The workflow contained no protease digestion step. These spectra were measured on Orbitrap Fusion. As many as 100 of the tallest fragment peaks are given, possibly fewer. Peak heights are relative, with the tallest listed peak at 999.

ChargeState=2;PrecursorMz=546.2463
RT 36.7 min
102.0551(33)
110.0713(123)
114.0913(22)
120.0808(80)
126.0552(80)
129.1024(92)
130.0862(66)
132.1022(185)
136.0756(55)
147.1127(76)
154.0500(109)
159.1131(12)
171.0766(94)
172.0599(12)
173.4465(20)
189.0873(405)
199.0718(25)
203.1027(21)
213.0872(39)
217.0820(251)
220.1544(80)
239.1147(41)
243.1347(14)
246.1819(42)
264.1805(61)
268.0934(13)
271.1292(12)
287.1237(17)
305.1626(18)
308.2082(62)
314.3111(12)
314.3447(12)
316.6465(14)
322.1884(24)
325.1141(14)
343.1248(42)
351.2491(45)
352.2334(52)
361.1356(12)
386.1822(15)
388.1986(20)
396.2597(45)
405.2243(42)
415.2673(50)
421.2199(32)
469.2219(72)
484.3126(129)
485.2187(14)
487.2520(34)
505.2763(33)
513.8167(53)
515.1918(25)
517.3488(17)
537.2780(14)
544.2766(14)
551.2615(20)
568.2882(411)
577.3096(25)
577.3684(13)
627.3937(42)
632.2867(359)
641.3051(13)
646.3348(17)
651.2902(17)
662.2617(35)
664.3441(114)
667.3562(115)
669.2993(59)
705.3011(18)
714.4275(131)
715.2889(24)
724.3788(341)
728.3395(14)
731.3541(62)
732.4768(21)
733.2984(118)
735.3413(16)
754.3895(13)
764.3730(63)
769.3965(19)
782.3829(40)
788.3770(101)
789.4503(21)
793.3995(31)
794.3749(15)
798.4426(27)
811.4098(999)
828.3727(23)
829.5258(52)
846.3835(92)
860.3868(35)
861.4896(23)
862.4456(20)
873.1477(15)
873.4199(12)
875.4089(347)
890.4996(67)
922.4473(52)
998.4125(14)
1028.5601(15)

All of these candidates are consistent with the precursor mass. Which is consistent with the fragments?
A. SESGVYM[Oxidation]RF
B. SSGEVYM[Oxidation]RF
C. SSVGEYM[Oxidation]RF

Best fit: A
Matches (b and y ions) = 9 for A, 7 for B and 4 for C.

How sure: 99%
Labelled peaks: 322.1884 -> y2 | 469.2219 -> y3 | 632.2867 -> y4 | 316.6465 -> y4^2 | 731.3541 -> y5 | 788.3770 -> y6 | 875.4089 -> y7 | 217.0820 -> b2 | 361.1356 -> b4 | 305.1626 -> y2-NH3 | 405.2243 -> y3-CH4SO | 568.2882 -> y4-CH4SO | 667.3562 -> y5-CH4SO | 724.3788 -> y6-CH4SO | 386.1822 -> y6-NH3^2 | 811.4098 -> y7-CH4SO | 199.0718 -> b2-H2O | 343.1248 -> b4-H2O | 189.0873 -> a2 | 102.0551 -> immonium E | 120.0808 -> immonium F | 136.0756 -> immonium Y
Further peaks fit a co-eluting peptide: HTM[Oxidation]EFALVK (2+, m/z 546.28): 147.1127 -> y1 | 239.1147 -> b2 | 246.1819 -> y2 | 515.1918 -> b4 | 577.3684 -> y5 | 662.2617 -> b5 | 733.2984 -> b6 | 846.3835 -> b7